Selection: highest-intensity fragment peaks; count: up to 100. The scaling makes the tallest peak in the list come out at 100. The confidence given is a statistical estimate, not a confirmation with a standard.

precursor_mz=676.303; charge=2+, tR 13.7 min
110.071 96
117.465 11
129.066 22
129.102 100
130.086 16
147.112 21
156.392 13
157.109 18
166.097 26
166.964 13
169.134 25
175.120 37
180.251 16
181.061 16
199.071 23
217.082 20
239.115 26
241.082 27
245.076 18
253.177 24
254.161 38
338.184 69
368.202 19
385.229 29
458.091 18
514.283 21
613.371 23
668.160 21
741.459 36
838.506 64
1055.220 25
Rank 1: unidentified
Observed mass: 1350.591 Da

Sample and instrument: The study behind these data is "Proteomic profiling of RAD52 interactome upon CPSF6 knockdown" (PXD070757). Species sampled: Homo sapiens. Sample conditions: strain: HEK293T; material: cells; genotype: control shRNA; treatment: RAD52-FLAG bait; extract: anti-FLAG immunoprecipitation. The enzyme used for digestion was trypsin. The instrument in this experiment was Q Exactive; ions were fragmented by HCD.